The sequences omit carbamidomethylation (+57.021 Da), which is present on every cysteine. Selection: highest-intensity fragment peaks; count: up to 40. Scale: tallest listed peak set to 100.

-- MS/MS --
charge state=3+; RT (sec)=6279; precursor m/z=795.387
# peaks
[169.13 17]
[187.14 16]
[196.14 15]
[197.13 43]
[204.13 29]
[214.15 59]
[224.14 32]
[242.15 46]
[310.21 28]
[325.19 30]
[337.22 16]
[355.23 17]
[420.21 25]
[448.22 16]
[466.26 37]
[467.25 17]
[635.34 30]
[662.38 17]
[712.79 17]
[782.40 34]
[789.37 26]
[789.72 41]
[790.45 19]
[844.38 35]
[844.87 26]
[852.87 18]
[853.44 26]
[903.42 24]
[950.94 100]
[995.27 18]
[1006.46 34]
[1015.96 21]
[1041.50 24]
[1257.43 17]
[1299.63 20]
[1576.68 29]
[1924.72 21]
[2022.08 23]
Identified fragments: 169.13 -> int(PV-CO); 197.13 -> int(PV); 204.13 -> y2; 214.15 -> a2; 224.14 -> b2-H2O; 242.15 -> b2; 325.19 -> int(PVQ); 337.22 -> b3-H2O; 355.23 -> b3; 420.21 -> y4; 466.26 -> b4-H2O; 467.25 -> b4-NH3; 635.34 -> y6; 662.38 -> b6-H2O; 782.40 -> y7; 789.37 -> precursor-H2O+++; 789.72 -> precursor-NH3+++; 790.45 -> b7-H2O; 844.38 -> y15-NH3++; 852.87 -> y15++; 853.44 -> y8; 950.94 -> y17++; 1006.46 -> y18-H2O++; 1041.50 -> y10; 1576.68 -> y14
Putative peptide: QLIEPVQYDEQGMAFSKSEGK
Posterior probability: 0.99
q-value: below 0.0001
From protein: Small ribosomal subunit protein uS9m (MRPS9, P82933)

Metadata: Species listed for the study: Homo sapiens and Mus musculus. The protein sample was treated with trypsin for digestion. Instrument | Q Exactive.